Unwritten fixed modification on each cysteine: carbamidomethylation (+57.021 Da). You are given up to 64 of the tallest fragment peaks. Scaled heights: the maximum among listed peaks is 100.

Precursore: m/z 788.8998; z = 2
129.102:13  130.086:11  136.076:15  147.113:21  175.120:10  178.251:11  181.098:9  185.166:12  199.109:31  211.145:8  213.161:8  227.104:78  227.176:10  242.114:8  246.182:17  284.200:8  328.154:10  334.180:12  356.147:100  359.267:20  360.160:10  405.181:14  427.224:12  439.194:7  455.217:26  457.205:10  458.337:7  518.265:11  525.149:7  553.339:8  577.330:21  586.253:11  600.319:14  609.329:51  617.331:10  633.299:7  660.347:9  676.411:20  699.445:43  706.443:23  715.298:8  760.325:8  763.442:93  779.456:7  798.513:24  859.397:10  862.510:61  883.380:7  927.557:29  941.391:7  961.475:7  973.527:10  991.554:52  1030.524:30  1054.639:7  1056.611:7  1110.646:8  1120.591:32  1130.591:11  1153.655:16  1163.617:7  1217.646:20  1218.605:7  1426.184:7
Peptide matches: {"[Gln->pyro-Glu]-QFTPEEVSAM[Oxidation]VLVK": "99%"}
PTMs: cyclisation to pyroglutamate on the N-terminus and oxidation on M10
Chemical formula: C71H113N15O23S
Calculated monoisotopic mass: 1575.7854 Da
Precursor error: -0.3 ppm
Share of listed intensity explained: 63%
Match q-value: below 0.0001
Residues whose order the peaks leave open: Q1-T3, A9-M10
Explained peaks:
129.102:13 [y1-H2O]  130.086:11 [y1-NH3]  136.076:15 [unassigned]  147.113:21 [y1]  175.120:10 [unassigned]  178.251:11 [unassigned]  181.098:9 [unassigned]  185.166:12 [unassigned]  199.109:31 [unassigned]  211.145:8 [unassigned]  213.161:8 [unassigned]  227.104:78 [unassigned]  227.176:10 [unassigned]  242.114:8 [unassigned]  246.182:17 [y2]  284.200:8 [unassigned]  328.154:10 [TPE internal]  334.180:12 [unassigned]  356.147:100 [PEE internal]  359.267:20 [y3]  360.160:10 [b3]  405.181:14 [VSAM[Oxidation] internal]  427.224:12 [unassigned]  439.194:7 [b4-H2O]  455.217:26 [PEEV internal]  457.205:10 [unassigned]  458.337:7 [y4]  518.265:11 [unassigned]  525.149:7 [unassigned]  553.339:8 [unassigned]  577.330:21 [y11-CH4SO(2+)]  586.253:11 [b5]  600.319:14 [y11-H2O(2+)]  609.329:51 [y11(2+)]  617.331:10 [unassigned]  633.299:7 [unassigned]  660.347:9 [unassigned]  676.411:20 [y6]  699.445:43 [y7-CH4SO]  706.443:23 [unassigned]  715.298:8 [b6]  760.325:8 [unassigned]  763.442:93 [y7]  779.456:7 [unassigned]  798.513:24 [y8-CH4SO]  859.397:10 [unassigned]  862.510:61 [y8]  883.380:7 [b8-H2O]  927.557:29 [y9-CH4SO]  941.391:7 [unassigned]  961.475:7 [unassigned]  973.527:10 [unassigned]  991.554:52 [y9]  1030.524:30 [unassigned]  1054.639:7 [unassigned]  1056.611:7 [unassigned]  1110.646:8 [unassigned]  1120.591:32 [y10]  1130.591:11 [unassigned]  1153.655:16 [y11-CH4SO]  1163.617:7 [unassigned]  1217.646:20 [y11]  1218.605:7 [unassigned]  1426.184:7 [unassigned]

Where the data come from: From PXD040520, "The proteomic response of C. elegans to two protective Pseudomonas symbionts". Taxon: Caenorhabditis elegans. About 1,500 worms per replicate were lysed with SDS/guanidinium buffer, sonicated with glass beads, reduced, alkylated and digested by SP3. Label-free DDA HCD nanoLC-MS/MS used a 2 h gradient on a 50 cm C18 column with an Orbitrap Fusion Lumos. Experimental condition: material: whole body; genotype: wild type; treatment: Pseudomonas lurida MYb11; time: 12 h post L4 (young adult); medium: peptone-free medium plates. Proteolysis: trypsin. Tandem mass spectra were obtained on Orbitrap Fusion Lumos by means of HCD fragmentation.